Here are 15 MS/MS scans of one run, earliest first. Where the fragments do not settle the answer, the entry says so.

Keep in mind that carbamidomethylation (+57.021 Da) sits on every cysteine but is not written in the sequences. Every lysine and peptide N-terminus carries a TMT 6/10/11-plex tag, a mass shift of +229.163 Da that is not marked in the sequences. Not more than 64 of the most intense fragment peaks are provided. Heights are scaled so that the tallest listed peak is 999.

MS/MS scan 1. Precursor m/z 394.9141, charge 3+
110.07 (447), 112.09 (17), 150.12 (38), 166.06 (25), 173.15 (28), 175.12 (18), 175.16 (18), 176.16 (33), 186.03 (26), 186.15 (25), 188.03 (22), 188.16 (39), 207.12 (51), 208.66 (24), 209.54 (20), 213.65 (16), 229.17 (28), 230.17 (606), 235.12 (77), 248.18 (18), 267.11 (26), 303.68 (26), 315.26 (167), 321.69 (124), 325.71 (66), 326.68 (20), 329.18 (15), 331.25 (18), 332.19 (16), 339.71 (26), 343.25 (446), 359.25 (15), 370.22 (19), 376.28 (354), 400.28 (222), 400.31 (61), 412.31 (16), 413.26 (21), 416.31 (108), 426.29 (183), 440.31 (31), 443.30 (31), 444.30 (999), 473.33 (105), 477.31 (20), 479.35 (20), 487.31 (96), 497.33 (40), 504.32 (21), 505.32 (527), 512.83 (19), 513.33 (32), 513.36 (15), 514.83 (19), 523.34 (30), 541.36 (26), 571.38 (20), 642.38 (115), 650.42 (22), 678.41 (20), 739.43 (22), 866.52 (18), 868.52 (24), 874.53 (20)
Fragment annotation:
112.09	R-NH3 immonium
175.12	y1
230.17	intact tag
426.29	y3-H2O
444.30	y3
523.34	y4-H2O
541.36	y4
642.38	b4
739.43	b5
Best candidate: GVQQPRLR
Confidence in the match: 0.65
Other possibilities: nothing close
Neutral mass: 1181.720 Da

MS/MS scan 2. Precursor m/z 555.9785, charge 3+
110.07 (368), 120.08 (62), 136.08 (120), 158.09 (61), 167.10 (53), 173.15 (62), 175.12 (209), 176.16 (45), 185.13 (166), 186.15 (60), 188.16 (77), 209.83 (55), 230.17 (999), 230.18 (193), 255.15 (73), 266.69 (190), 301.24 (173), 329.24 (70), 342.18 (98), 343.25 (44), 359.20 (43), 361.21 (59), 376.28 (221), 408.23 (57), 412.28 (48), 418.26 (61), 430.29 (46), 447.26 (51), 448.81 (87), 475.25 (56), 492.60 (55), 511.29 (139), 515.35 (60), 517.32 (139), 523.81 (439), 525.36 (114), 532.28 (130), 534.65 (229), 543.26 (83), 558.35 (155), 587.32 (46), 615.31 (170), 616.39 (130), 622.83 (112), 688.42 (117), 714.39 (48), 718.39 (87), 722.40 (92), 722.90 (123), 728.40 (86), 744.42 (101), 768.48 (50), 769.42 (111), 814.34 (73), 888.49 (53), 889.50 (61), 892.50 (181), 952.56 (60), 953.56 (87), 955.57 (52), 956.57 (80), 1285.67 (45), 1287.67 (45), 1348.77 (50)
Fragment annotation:
230.17	intact tag
266.69	y2^2
361.21	b1
376.28	y1
447.26	a2
475.25	b2
515.35	y2-NH3
532.28	b3
534.65	prec-CH4SO^3
615.31	b4-CH4SO
728.40	b5-CH4SO
744.42	y4-NH3
Best candidate: MNGM[+15.9949]LLNDRK
Confidence in the match: 0.90
Other possibilities: nothing close
Mods: oxidation on M4 | Explained intensity: 31% | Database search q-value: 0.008 | Neutral mass: 1664.914 Da

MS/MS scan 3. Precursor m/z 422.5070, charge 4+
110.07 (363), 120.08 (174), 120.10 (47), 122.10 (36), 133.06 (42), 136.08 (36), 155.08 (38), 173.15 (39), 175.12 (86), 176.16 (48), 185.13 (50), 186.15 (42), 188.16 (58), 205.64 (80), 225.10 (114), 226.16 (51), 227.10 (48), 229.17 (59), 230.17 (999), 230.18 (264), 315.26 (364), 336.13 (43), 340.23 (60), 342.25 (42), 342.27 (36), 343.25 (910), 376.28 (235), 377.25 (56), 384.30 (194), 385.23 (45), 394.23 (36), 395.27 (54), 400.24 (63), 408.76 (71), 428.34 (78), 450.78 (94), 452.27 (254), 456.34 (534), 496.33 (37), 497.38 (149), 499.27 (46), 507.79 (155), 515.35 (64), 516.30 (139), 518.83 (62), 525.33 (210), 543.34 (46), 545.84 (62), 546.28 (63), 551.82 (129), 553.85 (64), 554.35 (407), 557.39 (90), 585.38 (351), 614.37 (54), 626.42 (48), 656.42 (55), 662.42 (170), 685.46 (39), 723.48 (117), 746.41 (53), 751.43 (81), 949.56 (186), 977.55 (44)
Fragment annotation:
110.07	H immonium
120.08	F immonium
225.10	int. SH
230.17	intact tag
315.26	a1
340.23	y3^2
343.25	b1
376.28	y1
400.24	y4-NH3^2
408.76	y4^2
428.34	a2
452.27	y5^2
456.34	b2
507.79	y6-NH3^2
515.35	y2-NH3
516.30	y6^2
551.82	y7^2
557.39	a3
585.38	b3
656.42	b4
662.42	y3-NH3
Best candidate: LLEAQSHFRK
Confidence in the match: 0.99
Other possibilities: nothing close
Mods: only the fixed ones | Explained intensity: 61% | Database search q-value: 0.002 | Neutral mass: 1685.999 Da

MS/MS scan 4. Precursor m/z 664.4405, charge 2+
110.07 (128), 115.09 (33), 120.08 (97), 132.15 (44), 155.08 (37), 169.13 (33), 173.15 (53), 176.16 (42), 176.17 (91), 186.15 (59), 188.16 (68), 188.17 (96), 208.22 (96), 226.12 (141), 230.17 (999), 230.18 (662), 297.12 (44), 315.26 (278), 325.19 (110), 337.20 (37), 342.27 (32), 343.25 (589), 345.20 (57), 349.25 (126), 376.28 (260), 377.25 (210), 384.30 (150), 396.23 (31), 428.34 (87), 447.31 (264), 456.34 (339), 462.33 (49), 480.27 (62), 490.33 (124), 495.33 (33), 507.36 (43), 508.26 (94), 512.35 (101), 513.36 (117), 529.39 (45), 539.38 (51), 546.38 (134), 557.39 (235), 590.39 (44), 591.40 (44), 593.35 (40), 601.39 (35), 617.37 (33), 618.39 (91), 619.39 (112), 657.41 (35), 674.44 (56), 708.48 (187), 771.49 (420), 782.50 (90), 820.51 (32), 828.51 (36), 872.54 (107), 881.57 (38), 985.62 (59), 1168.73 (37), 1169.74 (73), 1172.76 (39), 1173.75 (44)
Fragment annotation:
230.17	intact tag
315.26	a1
325.19	int. PQV
343.25	b1
376.28	y1
396.23	int. PQVA
428.34	a2
447.31	y2
456.34	b2
529.39	a3
539.38	b3-H2O
546.38	y3
557.39	b3
657.41	y4-NH3
674.44	y4
771.49	y5
782.50	b5
872.54	y6
881.57	b6
985.62	y7
Best candidate: LITPQVAK
Confidence in the match: 0.99
Other possibilities: nothing close
Mods: only the fixed ones | Explained intensity: 53% | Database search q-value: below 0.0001 | Neutral mass: 1326.866 Da

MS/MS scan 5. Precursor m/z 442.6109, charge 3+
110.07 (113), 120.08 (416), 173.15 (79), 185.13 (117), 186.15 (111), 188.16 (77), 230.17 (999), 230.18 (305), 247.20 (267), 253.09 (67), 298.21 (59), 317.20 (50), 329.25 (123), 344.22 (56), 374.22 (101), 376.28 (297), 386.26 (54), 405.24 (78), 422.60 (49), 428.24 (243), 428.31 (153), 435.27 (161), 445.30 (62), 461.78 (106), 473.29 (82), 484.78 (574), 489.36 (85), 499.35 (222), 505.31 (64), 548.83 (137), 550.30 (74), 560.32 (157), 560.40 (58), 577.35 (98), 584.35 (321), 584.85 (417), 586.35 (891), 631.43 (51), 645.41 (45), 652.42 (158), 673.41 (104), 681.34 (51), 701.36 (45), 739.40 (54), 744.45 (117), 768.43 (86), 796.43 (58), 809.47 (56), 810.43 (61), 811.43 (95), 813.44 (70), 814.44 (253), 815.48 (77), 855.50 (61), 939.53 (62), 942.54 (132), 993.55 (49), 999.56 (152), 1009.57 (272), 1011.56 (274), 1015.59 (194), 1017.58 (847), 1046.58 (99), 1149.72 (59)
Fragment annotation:
110.07	H immonium
230.17	intact tag
317.20	b1
376.28	y1
505.31	y6^2
560.32	b3
652.42	y3-NH3
Best candidate: SRSPHRK
Confidence in the match: 0.80
Other possibilities: nothing close
Neutral mass: 1324.811 Da

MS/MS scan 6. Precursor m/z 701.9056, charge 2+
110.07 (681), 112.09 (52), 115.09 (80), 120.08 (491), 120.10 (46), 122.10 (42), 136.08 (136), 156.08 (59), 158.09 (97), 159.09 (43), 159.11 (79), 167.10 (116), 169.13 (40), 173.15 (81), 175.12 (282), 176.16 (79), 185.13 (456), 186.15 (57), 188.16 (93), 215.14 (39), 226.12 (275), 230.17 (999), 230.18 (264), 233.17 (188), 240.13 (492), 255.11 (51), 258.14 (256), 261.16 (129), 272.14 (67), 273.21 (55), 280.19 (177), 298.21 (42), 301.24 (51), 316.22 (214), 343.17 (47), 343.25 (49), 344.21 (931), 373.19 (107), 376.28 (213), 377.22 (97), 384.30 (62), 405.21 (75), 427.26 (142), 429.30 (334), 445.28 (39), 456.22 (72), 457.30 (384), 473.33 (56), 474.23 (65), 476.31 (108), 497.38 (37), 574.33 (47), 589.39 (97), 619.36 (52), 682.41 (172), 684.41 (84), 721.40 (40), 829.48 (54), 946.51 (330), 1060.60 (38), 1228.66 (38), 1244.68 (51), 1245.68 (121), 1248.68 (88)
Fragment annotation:
112.09	R-NH3 immonium
120.08	F immonium
158.09	y1-NH3
175.12	y1
230.17	intact tag
272.14	y2-NH3
316.22	a1
343.17	y3-NH3
344.21	b1
373.19	int. PQF
429.30	a2
457.30	b2
474.23	int. PQFT
574.33	y5
682.41	b4
721.40	y6
829.48	b5
946.51	y8
Best candidate: NIPQFTLANR
Confidence in the match: 0.99
Other possibilities: nothing close
Mods: only the fixed ones | Explained intensity: 46% | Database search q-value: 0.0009 | Neutral mass: 1401.797 Da

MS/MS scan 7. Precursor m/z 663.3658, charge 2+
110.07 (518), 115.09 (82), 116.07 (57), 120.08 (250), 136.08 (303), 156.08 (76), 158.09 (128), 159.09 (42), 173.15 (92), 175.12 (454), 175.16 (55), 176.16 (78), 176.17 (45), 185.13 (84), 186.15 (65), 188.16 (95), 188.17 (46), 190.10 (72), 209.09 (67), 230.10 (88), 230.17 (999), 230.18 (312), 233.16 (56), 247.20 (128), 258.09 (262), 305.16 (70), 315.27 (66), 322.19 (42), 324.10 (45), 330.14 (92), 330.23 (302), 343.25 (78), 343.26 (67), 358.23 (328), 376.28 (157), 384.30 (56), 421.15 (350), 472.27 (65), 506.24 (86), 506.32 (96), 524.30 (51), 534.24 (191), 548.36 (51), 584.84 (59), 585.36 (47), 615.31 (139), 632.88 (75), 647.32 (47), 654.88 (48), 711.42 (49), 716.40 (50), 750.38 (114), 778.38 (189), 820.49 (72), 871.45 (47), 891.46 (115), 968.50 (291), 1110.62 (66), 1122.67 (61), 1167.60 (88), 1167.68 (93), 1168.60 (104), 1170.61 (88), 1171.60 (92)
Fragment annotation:
120.08	F immonium
136.08	Y immonium
158.09	y1-NH3
175.12	y1
230.17	intact tag
305.16	y2-NH3
322.19	y2
330.23	a1
358.23	b1
421.15	int. PCY
534.24	int. PCYI
548.36	y4
615.31	b3
647.32	int. PCYIL
711.42	y5
750.38	a4
778.38	b4
871.45	y6
891.46	b5
968.50	y7
Best candidate: QPCYILFR
Confidence in the match: 0.99
Other possibilities: nothing close
Mods: only the fixed ones | Explained intensity: 52% | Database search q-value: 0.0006 | Neutral mass: 1324.717 Da

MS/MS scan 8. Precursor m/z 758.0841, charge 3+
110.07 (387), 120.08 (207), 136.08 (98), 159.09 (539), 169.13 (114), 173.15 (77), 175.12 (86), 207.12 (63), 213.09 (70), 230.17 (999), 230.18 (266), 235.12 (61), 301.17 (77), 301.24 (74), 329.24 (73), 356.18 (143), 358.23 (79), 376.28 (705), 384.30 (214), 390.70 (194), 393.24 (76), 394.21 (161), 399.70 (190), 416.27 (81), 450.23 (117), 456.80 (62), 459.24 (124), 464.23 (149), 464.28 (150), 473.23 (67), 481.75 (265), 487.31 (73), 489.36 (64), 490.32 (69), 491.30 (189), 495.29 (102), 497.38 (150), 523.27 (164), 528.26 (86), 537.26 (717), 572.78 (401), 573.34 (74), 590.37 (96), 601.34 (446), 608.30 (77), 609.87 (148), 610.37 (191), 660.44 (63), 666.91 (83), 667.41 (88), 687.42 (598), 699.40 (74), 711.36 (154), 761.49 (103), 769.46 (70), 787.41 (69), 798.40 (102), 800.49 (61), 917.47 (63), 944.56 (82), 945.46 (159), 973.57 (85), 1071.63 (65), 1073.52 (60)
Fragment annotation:
110.07	H immonium
120.08	F immonium
230.17	intact tag
356.18	b4^2
358.23	b1
376.28	y1
390.70	b5-H2O^2
399.70	b5^2
464.23	b6-H2O^2
473.23	b6^2
491.30	y2
495.29	b2
528.26	b7-H2O^2
537.26	b7^2
572.78	b8^2
573.34	y3-NH3
590.37	y3
608.30	b9^2
687.42	y4
711.36	b4
798.40	b5
917.47	a6
944.56	y7
945.46	b6
1073.52	b7
Best candidate: QHTDSFQAALGSLPVDK
Confidence in the match: 0.99
Other possibilities: nothing close
Mods: only the fixed ones | Explained intensity: 55% | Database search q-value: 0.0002 | Neutral mass: 2271.230 Da

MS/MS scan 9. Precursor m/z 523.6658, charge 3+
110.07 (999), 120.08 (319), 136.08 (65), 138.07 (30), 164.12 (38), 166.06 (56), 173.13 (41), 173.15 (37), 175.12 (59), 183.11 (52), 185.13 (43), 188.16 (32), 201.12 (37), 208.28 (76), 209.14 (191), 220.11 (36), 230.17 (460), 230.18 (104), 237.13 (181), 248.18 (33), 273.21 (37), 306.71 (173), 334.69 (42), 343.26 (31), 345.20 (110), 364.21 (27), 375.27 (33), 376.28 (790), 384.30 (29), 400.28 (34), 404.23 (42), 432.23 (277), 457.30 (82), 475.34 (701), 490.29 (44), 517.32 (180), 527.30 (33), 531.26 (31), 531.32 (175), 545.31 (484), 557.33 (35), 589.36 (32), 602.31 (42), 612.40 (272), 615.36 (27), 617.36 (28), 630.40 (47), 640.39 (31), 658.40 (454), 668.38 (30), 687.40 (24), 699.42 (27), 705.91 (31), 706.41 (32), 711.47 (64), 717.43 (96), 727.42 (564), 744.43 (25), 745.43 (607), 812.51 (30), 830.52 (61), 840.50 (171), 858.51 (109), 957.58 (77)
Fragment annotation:
110.07	H immonium
173.13	int. SI-CO
183.11	int. SI-H2O
201.12	int. SI
209.14	int. VH-CO
230.17	intact tag
237.13	int. VH
306.71	y3^2
345.20	b1
376.28	y1
404.23	a2
432.23	b2
475.34	y2
517.32	a3
527.30	b3-H2O
545.31	b3
612.40	y3
630.40	a4
640.39	b4-H2O
658.40	b4
711.47	y4
717.43	a5
727.42	b5-H2O
745.43	b5
830.52	a6
840.50	b6-H2O
858.51	b6
957.58	b7
Best candidate: DSILSIVHVK
Confidence in the match: 0.99
Other possibilities: nothing close
Mods: only the fixed ones | Explained intensity: 80% | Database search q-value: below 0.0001 | Neutral mass: 1567.976 Da

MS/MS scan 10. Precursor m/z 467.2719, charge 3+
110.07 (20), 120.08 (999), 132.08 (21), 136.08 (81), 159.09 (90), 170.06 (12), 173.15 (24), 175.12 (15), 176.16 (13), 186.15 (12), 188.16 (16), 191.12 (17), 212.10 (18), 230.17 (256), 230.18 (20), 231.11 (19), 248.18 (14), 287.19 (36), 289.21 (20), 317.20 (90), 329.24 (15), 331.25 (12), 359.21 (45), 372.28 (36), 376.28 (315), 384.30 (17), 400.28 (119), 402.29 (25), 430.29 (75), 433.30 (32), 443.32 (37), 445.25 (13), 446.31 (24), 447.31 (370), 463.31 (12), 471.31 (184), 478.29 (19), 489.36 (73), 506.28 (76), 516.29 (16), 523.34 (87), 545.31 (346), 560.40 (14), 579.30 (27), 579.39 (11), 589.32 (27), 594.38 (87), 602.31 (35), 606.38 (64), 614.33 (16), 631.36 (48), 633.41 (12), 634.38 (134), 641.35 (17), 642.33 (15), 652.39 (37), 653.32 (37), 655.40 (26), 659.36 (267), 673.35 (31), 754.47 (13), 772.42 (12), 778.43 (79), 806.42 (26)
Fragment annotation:
120.08	F immonium
230.17	intact tag
289.21	a1
317.20	b1
376.28	y1
402.29	a2
430.29	b2
447.31	y2
545.31	b3
594.38	y3
631.36	a4
641.35	b4-H2O
642.33	b4-NH3
659.36	b4
778.43	a5
806.42	b5
Best candidate: SLDNFFAK
Confidence in the match: 0.99
Other possibilities: nothing close
Mods: only the fixed ones | Explained intensity: 64% | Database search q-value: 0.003 | Neutral mass: 1398.794 Da

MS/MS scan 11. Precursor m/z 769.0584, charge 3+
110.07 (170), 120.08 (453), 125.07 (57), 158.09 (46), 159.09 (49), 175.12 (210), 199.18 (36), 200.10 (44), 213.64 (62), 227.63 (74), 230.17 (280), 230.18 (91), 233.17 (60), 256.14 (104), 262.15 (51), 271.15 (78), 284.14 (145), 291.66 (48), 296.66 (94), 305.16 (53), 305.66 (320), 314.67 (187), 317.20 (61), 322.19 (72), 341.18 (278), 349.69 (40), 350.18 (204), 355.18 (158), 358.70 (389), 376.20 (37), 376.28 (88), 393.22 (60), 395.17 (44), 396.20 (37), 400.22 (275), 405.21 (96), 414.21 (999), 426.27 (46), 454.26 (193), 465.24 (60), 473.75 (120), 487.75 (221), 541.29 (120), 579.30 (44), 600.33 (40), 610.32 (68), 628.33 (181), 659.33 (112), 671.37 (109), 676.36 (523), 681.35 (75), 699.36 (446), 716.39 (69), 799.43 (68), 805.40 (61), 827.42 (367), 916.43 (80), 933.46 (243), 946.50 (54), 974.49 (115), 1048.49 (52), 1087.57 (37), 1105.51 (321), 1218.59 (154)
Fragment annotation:
110.07	H immonium
120.08	F immonium
158.09	y1-NH3
159.09	W immonium
175.12	y1
200.10	int. AQ
227.63	b2^2
230.17	intact tag
256.14	int. PW-CO
262.15	b3-H2O^2
271.15	b3^2
284.14	int. PW
305.16	y2-NH3
305.66	b4-H2O^2
314.67	b4^2
317.20	b1
322.19	y2
341.18	b5-H2O^2
350.18	b5^2
355.18	int. PWA
376.20	y3-NH3
393.22	y3
405.21	b6-H2O^2
414.21	b6^2
426.27	a2
454.26	b2
487.75	b7^2
541.29	b3
579.30	y4
600.33	a4
610.32	b4-H2O
628.33	b4
659.33	y5-NH3
671.37	a5
676.36	y5
681.35	b5-H2O
699.36	b5
799.43	a6
805.40	y6
827.42	b6
916.43	y7-NH3
933.46	y7
946.50	a7
974.49	b7
1048.49	y8
1087.57	b8
1105.51	y9
1218.59	y10
Best candidate: SHSSAQFLIGDQEPWAFR
Confidence in the match: 0.99
Other possibilities: nothing close
Mods: only the fixed ones | Explained intensity: 84% | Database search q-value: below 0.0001 | Neutral mass: 2304.153 Da

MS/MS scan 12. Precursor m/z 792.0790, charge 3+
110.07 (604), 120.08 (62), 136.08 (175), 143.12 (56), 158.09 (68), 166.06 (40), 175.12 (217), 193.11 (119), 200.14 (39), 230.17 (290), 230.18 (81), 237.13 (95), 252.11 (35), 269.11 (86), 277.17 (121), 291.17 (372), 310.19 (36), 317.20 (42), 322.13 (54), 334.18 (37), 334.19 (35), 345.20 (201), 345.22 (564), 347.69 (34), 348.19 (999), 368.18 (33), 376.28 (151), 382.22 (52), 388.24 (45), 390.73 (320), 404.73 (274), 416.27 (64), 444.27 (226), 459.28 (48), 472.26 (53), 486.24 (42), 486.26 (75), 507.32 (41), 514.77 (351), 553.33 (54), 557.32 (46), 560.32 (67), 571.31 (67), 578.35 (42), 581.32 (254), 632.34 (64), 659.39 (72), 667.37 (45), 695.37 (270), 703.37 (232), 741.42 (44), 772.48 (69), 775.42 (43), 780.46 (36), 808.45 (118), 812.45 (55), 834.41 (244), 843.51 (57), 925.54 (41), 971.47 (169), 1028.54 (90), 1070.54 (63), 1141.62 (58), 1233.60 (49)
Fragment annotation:
110.07	H immonium
136.08	Y immonium
158.09	y1-NH3
175.12	y1
230.17	intact tag
237.13	int. VH
252.11	int. HN
269.11	int. HM
291.17	b3^2
317.20	a1
334.18	int. IYG
345.20	b1
345.22	y3
348.19	b4^2
368.18	int. VHM
404.73	b5^2
416.27	a2
444.27	b2
486.24	y9^2
486.26	b6^2
514.77	b7^2
553.33	a3
571.31	b8^2
581.32	b3
632.34	y6
667.37	a4
695.37	b4
703.37	y7
780.46	a5
808.45	b5
834.41	y8
971.47	y9
1028.54	b7
1070.54	y10
1141.62	b8
1233.60	y11
Best candidate: DVHNIYGLYVHMATADGLR
Confidence in the match: 0.99
Other possibilities: nothing close
Mods: only the fixed ones | Explained intensity: 78% | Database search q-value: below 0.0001 | Neutral mass: 2373.215 Da
Likely also present: SAATVLAYAMK (2+, m/z 792.47): y1 376.28, b2 388.24, b3 459.28, y2 507.32, b4 560.32, y3 578.35, b5 659.39, y4 741.42, b6 772.48, y5 812.45, b7 843.51, y6 925.54

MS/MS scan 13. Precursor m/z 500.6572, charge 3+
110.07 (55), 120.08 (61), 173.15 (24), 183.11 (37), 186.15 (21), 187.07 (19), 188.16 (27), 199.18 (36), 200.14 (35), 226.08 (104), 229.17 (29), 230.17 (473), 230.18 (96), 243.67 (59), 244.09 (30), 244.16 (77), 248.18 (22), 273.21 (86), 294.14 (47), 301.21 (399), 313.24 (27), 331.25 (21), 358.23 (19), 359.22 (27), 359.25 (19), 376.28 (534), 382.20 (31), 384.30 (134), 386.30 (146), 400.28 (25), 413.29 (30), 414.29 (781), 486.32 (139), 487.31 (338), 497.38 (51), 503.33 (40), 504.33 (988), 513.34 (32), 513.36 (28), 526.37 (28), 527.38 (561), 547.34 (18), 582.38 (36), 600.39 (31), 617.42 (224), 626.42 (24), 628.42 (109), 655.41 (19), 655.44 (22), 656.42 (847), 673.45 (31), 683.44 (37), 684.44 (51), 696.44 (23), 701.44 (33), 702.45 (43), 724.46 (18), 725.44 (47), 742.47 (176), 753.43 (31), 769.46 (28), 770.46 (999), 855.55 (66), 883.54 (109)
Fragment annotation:
226.08	int. EN-H2O
230.17	intact tag
244.09	int. EN
244.16	y2-NH3^2
273.21	a1
301.21	b1
359.25	y1-NH3
376.28	y1
386.30	a2
414.29	b2
486.32	y2-H2O
487.31	y2-NH3
504.33	y2
527.38	b3
600.39	y3-NH3
617.42	y3
628.42	a4
656.42	b4
742.47	a5
753.43	b5-NH3
770.46	b5
855.55	a6
883.54	b6
Best candidate: AIIENLIQK
Confidence in the match: 0.99
Other possibilities: nothing close
Mods: only the fixed ones | Explained intensity: 83% | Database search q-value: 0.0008 | Neutral mass: 1498.950 Da

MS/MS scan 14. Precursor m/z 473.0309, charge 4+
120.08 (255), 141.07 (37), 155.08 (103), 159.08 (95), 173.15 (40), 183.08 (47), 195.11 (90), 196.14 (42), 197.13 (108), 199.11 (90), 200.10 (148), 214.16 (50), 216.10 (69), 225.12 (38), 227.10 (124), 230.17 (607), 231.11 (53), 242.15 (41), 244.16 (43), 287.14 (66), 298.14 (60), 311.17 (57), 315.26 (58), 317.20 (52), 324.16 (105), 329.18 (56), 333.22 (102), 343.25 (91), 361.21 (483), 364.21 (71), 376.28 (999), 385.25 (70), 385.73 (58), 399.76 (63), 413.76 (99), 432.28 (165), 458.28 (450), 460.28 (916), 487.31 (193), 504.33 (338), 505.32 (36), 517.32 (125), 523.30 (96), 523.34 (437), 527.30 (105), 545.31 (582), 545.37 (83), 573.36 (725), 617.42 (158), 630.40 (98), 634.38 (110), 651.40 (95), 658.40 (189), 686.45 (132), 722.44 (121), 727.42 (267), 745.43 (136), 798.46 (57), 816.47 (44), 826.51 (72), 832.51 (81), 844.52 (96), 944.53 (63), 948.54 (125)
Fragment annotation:
120.08	F immonium
141.07	int. TG-H2O
155.08	int. GP
159.08	int. TG
195.11	int. PP
199.11	int. PE-CO
200.10	int. AQ
227.10	int. PE
230.17	intact tag
298.14	int. PEA
324.16	int. PPE
333.22	a1
361.21	b1
376.28	y1
385.25	int. IITG
432.28	a2
460.28	b2
523.30	y7^2
523.34	y2
545.37	a3
573.36	b3
634.38	y3-NH3
651.40	y3
686.45	b4
722.44	y4
826.51	b6-H2O
844.52	b6
948.54	y6
Best candidate: MVIITGPPEAQFK
Confidence in the match: 0.99
Other possibilities: nothing close
Mods: only the fixed ones | Explained intensity: 61% | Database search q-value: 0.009 | Neutral mass: 1888.094 Da

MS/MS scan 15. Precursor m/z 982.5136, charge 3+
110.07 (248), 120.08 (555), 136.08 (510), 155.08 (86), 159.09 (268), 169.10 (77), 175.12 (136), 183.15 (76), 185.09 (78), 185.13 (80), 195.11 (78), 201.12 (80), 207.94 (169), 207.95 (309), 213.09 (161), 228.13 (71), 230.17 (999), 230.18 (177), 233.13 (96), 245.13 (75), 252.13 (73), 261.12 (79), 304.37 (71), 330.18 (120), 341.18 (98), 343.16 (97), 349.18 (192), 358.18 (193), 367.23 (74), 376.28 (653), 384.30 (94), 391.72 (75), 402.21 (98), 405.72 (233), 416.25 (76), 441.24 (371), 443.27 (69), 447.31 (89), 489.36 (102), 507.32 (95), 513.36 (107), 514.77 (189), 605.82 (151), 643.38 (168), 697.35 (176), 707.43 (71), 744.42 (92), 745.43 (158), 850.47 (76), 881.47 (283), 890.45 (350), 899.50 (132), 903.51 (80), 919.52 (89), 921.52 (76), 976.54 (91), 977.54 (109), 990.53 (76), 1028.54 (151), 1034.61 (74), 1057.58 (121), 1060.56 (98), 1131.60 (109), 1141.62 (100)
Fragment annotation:
110.07	H immonium
120.08	F immonium
175.12	y1
230.17	intact tag
341.18	int. PATA
343.16	int. LND
349.18	b4^2
367.23	b1
402.21	y3-NH3
405.72	b5^2
441.24	b6^2
514.77	b7^2
605.82	b9-H2O^2
697.35	b4
881.47	b6
890.45	y8
1028.54	b7
1060.56	y10
1131.60	y11
1141.62	b8
Best candidate: HSQDLAFLSMLNDIAAVPATAMPFR
Confidence in the match: 0.90
Other possibilities: nothing close
Mods: only the fixed ones | Explained intensity: 45% | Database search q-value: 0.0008 | Neutral mass: 2944.519 Da

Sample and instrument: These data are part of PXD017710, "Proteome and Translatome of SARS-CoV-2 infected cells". Sample from Homo sapiens. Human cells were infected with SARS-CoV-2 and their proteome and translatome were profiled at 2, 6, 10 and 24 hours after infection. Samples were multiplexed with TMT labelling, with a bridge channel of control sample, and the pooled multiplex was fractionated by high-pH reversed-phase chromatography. Sample details: run type: fraction series; material: cells; fraction: 7. The protein sample was treated with trypsin for digestion. The instrument in this experiment was Q Exactive HF; ions were fragmented by HCD.